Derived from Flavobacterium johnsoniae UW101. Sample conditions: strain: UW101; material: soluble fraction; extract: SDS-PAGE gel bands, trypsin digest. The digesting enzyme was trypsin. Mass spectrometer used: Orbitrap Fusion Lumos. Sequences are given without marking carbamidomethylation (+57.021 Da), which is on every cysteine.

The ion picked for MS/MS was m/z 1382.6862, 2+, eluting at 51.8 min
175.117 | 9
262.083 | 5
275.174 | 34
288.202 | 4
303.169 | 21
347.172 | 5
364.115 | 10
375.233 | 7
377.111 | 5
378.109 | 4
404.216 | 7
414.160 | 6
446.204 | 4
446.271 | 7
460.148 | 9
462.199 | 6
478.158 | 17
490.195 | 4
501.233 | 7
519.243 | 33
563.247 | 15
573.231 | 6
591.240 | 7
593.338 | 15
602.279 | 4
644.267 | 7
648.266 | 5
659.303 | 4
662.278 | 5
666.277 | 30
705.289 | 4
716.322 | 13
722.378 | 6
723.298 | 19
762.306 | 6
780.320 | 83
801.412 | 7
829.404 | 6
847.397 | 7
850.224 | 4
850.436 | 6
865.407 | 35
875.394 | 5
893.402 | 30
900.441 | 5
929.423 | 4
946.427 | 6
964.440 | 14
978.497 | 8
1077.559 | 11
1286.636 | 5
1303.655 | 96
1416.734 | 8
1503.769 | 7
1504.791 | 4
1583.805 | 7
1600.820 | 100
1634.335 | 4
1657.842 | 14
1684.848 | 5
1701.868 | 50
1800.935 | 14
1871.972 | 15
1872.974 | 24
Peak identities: {"175.117": "y1", "262.083": "internal-M[Oxidation]GG", "275.174": "a2", "288.202": "y2", "303.169": "b2", "364.115": "internal-TDM[Oxidation]", "375.233": "y3", "377.111": "internal-DM[Oxidation]GG", "404.216": "b3", "446.271": "y4", "501.233": "b4-H2O", "519.243": "b4", "593.338": "y5", "602.279": "b5-CH4SO", "648.266": "b5-H2O", "659.303": "b6-CH4SO", "666.277": "b5", "705.289": "b6-H2O", "716.322": "b7-CH4SO", "722.378": "y6", "723.298": "b6", "762.306": "b7-H2O", "780.320": "b7", "829.404": "b8-CH4SO", "850.436": "y7", "865.407": "a8", "875.394": "b8-H2O", "893.402": "b8", "900.441": "b9-CH4SO", "946.427": "b9-H2O", "964.440": "b9", "978.497": "y8", "1077.559": "y9", "1286.636": "y11-NH3", "1303.655": "y11", "1416.734": "y12", "1503.769": "y13", "1583.805": "y14-NH3", "1600.820": "y14", "1684.848": "y15-NH3", "1701.868": "y15", "1800.935": "y16", "1871.972": "y17", "1872.974": "y17 M+1"}
Peptide: [Delta:H(2)C(2)]-YITDM[Oxidation]GGIAVTPSIPEVQQEFASLR
Posterior probability: 0.90
PTMs: an acetaldehyde adduct on the N-terminus and oxidation on M5 | Mass error: -7.6 ppm | Cleavages seen: 22 of 24 | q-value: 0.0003 | Protein: Ferritin (Fjoh_0690, A5FM49) | Protein positions: 69-93 | Organism: Flavobacterium johnsoniae | Neutral mass: 2763.358 Da | Residues whose order the peaks leave open: Y1-I2, P15-E16